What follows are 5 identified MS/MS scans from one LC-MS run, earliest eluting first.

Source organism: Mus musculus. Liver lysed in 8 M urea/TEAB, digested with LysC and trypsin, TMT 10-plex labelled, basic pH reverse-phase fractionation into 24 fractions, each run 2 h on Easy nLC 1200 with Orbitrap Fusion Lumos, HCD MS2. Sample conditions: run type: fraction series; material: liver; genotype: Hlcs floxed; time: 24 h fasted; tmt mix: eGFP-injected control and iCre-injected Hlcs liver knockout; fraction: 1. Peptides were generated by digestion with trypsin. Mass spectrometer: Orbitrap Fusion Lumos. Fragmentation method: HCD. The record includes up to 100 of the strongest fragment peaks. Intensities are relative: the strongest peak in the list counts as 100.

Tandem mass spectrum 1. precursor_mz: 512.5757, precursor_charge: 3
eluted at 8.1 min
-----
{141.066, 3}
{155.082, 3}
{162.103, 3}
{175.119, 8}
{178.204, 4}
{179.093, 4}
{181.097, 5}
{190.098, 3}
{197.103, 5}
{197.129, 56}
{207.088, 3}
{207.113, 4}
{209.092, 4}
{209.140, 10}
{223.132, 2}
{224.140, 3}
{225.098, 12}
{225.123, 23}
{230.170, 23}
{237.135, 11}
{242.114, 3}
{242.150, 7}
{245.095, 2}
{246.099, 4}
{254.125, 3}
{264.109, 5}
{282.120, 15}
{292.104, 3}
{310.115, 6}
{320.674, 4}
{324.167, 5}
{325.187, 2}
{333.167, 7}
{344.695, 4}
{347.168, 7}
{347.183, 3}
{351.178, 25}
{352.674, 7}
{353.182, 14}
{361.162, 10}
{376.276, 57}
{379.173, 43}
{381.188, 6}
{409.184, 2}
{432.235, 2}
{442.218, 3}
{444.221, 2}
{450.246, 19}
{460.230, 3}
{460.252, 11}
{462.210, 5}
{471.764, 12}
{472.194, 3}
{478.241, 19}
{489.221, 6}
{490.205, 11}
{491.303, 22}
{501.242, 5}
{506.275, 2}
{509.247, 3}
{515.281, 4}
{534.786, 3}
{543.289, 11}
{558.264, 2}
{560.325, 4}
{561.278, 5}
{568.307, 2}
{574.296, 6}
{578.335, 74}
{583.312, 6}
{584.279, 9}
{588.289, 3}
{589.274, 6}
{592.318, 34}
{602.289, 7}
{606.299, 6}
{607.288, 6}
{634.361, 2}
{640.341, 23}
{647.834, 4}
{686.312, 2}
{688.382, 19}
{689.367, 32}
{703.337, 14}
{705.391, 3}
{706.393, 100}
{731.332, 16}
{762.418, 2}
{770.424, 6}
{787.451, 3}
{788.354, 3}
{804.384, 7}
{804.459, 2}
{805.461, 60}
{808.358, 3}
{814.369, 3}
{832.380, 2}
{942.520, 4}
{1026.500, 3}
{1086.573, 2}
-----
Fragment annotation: y1 175.119; y6-CH4SO^2+ 320.674; y3 347.168; y6^2+ 352.674; b4 444.221; y4 460.252; b5 501.242; y5-CH4SO 543.289; a6 574.296; b6-H2O 584.279; y5-H2O 589.274; b6 602.289; y5 607.288; y6-CH4SO 640.341; a7 703.337; b7 731.332; y7-NH3 788.354; a8 804.384; b8-H2O 814.369; b8 832.380
Possible identities:
#1 REGTGTETPM(ox)IGDR	0.90
Taxon: Mus musculus

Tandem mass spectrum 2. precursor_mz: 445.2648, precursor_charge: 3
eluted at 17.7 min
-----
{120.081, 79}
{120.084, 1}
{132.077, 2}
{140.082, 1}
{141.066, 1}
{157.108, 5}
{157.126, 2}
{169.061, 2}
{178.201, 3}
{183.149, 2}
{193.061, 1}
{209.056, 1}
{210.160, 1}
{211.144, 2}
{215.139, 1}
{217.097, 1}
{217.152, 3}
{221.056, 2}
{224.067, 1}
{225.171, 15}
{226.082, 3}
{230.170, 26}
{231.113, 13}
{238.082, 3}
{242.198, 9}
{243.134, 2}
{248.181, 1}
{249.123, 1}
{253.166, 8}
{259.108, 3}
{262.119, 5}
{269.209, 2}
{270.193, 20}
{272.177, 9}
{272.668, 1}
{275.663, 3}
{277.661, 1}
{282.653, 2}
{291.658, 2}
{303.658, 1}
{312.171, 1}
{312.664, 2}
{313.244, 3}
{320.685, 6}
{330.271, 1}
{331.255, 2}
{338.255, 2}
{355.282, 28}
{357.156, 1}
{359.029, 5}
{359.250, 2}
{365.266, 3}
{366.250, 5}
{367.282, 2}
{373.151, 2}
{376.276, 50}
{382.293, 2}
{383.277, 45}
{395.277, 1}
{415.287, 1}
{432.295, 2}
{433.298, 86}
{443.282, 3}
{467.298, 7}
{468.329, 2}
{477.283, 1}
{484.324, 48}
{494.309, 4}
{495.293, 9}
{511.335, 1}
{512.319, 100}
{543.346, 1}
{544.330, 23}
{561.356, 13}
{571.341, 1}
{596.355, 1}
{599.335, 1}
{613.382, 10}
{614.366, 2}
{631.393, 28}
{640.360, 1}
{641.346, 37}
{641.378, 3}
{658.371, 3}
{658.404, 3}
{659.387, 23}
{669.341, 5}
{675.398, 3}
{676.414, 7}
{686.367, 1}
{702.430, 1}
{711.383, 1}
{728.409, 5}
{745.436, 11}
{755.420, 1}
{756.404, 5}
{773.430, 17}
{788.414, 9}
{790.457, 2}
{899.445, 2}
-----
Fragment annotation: immonium F 120.081; int(LE-CO) 215.139; y2^2+ 217.152; cleaved tag 230.170; a2 242.198; int(LE) 243.134; b2-NH3 253.166; int(FN) 262.119; b2 270.193; y3-NH3^2+ 272.668; a3 355.282; y1-NH3 359.250; b3-H2O 365.266; b3-NH3 366.250; y1 376.276; b3 383.277; y2-H2O 415.287; y2 433.298; a4 484.324; b4-H2O 494.309; b4-NH3 495.293; b4 512.319; y3-H2O 543.346; y3-NH3 544.330; y3 561.356; a5 631.393; b5-H2O 641.378; y4-NH3 658.371; b5 659.387; y4 675.398; a6 745.436; b6-H2O 755.420; b6-NH3 756.404; b6 773.430
Possible identities:
#1 RLLEFNQGK(tmt)	0.99
Taxon: Mus musculus

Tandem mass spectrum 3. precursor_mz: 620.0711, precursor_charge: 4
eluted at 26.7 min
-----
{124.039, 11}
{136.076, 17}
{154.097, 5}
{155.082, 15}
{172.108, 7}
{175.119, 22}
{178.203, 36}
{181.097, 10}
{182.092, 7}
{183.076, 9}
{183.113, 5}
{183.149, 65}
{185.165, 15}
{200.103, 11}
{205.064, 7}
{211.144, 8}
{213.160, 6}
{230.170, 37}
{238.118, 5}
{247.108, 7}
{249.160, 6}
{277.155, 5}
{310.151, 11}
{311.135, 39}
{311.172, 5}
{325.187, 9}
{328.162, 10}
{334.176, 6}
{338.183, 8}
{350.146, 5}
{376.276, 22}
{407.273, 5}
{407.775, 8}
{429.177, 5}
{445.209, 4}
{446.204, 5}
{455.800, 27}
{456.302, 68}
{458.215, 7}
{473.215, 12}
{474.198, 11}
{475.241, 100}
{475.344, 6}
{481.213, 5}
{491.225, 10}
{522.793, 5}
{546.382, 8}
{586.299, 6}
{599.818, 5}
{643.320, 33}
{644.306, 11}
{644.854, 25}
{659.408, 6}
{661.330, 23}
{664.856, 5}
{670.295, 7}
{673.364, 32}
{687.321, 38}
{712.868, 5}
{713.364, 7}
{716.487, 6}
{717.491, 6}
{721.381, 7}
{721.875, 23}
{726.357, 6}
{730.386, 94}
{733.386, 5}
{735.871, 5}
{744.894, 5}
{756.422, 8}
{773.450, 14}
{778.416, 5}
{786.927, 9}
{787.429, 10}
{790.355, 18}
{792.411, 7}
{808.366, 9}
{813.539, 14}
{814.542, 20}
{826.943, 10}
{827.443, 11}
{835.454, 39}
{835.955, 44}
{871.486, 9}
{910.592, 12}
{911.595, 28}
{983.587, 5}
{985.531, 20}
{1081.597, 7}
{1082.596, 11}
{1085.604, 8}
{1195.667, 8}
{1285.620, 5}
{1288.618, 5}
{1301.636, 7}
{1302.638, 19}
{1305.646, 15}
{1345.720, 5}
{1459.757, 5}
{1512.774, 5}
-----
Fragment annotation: immonium Y 136.076; int(GP) 155.082; a2 172.108; y1 175.119; b2-H2O 182.092; b2-NH3 183.076; int(PI-CO) 183.149; b2 200.103; int(GM(ox)) 205.064; int(PI) 211.144; cleaved tag 230.170; int(YL-CO) 249.160; int(YL) 277.155; b3-H2O 310.151; b3-NH3 311.135; int(PIN) 325.187; b3 328.162; int(YLG) 334.176; y2 338.183; int(PDH) 350.146; y3-NH3 458.215; b4-H2O 473.215; b4-NH3 474.198; y3 475.241; int(YLGM(ox)) 481.213; b4 491.225; y6^2+ 522.793; b5-H2O 586.299; b6-H2O 643.320; b6-NH3 644.306; y8^2+ 644.854; int(GPFK(tmt)) 659.408; b6 661.330; y9-NH3^2+ 664.856; y5-NH3 670.295; y9^2+ 673.364; y5 687.321; y10-H2O^2+ 721.381; y10-NH3^2+ 721.875; y10^2+ 730.386; y11-NH3^2+ 778.416; y11^2+ 786.927; y11^2+ isotope 787.429; b7-H2O 790.355; b7 808.366; y12-NH3^2+ 826.943; y12-NH3^2+ isotope 827.443; y12^2+ 835.454; y12^2+ isotope 835.955; y9 1345.720; y10 1459.757
Possible identities:
#1 QAQYLGM(ox)PINGPFK(tmt)PDHYR	0.99

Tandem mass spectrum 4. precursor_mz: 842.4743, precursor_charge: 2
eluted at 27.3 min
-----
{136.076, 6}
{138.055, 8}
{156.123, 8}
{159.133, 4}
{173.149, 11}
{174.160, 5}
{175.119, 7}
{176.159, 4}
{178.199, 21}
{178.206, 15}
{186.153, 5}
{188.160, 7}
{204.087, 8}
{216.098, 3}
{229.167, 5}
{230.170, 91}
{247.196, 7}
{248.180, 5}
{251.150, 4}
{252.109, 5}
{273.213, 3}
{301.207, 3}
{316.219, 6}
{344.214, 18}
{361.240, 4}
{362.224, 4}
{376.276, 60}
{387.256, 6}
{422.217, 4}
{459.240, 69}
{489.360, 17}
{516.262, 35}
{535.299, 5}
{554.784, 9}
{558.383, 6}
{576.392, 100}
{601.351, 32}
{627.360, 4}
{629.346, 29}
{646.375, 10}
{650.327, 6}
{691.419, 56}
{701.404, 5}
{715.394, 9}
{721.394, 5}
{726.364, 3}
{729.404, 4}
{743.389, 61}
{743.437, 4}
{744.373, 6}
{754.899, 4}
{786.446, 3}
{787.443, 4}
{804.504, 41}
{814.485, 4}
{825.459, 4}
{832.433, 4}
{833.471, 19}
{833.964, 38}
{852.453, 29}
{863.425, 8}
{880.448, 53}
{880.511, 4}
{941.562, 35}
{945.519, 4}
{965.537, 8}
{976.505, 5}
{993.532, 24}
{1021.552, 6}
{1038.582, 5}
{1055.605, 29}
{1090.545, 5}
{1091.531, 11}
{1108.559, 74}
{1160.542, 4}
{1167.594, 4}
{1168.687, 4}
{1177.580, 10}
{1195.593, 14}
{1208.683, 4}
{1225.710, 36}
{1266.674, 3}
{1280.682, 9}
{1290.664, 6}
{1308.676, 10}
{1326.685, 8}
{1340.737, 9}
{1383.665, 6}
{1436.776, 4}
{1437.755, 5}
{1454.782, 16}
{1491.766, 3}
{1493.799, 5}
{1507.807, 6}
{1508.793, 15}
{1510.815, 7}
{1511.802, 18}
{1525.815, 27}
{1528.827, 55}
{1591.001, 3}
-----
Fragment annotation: cleaved tag 230.170; int(HL) 251.150; int(NH) 252.109; a1 316.219; b1 344.214; y1 376.276; int(GLNH) 422.217; b2 459.240; y2 489.360; b3 516.262; b8^2+ 554.784; y3-H2O 558.383; y3 576.392; a4 601.351; b4 629.346; y4 691.419; a5 715.394; b5-NH3 726.364; b5 743.389; y5 804.504; p-H2O^2+ 833.471; p-NH3^2+ 833.964; a6 852.453; b6-NH3 863.425; b6 880.448; y6 941.562; a7 965.537; b7-NH3 976.505; b7 993.532; y7-NH3 1038.582; y7 1055.605; b8-H2O 1090.545; b8-NH3 1091.531; b8 1108.559; a9 1167.594; y8 1168.687; b9-H2O 1177.580; b9 1195.593; y9-NH3 1208.683; y9 1225.710; a10 1280.682; b10-H2O 1290.664; b10 1308.676; y10 1340.737
Possible identities:
#1 (tmt)-NDGLNHLDSLK(tmt)	0.99
Cleavage: one end was not made by the enzyme

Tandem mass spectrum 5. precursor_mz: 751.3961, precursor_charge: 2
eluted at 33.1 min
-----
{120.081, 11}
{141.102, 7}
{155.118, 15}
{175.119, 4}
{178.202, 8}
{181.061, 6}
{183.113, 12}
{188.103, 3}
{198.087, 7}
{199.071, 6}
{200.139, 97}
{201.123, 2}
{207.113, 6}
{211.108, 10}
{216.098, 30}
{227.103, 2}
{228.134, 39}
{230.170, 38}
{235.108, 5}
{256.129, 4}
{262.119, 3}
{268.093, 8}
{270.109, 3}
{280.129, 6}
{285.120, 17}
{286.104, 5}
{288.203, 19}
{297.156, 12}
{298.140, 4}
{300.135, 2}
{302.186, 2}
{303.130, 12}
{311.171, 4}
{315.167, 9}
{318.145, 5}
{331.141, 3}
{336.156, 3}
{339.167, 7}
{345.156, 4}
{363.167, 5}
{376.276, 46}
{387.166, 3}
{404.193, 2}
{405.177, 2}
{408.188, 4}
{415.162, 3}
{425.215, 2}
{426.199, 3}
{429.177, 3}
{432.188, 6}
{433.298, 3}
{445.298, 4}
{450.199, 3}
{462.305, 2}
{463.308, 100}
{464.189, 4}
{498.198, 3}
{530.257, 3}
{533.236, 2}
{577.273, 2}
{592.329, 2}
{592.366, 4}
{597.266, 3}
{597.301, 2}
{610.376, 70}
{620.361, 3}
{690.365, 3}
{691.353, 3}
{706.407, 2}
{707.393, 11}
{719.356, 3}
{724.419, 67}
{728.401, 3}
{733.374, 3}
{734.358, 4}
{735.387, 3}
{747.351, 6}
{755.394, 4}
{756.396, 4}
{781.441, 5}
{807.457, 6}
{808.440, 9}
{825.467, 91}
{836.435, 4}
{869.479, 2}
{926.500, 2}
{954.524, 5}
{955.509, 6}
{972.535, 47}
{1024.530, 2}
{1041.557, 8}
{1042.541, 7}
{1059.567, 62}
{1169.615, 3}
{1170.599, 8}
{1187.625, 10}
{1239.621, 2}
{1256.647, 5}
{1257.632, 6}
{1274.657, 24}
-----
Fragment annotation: immonium F 120.081; int(IS-H2O) 183.113; int(SQ-CO) 188.103; int(SQ-H2O) 198.087; a2 200.139; int(IS) 201.123; int(SF-CO) 207.113; b2-NH3 211.108; int(SQ) 216.098; b2 228.134; cleaved tag 230.170; int(SF) 235.108; int(NF) 262.119; int(SQS-H2O) 285.120; b3-H2O 297.156; b3-NH3 298.140; int(SQS) 303.130; b3 315.167; int(SFT-H2O) 318.145; int(SFT) 336.156; int(QSF-H2O) 345.156; int(QSF) 363.167; y1 376.276; b4-H2O 425.215; b4-NH3 426.199; y2-H2O 445.298; int(SQSF) 450.199; y2 463.308; b5 530.257; y3-H2O 592.366; y3 610.376; y4-H2O 706.407; y4-NH3 707.393; y4 724.419; y5-H2O 807.457; y5-NH3 808.440; y5 825.467; y6-H2O 954.524; y6-NH3 955.509; y6 972.535; y7-H2O 1041.557; y7-NH3 1042.541; y7 1059.567; y8-H2O 1169.615; y8-NH3 1170.599; y8 1187.625; y9-H2O 1256.647; y9-NH3 1257.632; y9 1274.657
Possible identities:
#1 NISQSFTNFSK(tmt)	0.99
Taxon: Mus musculus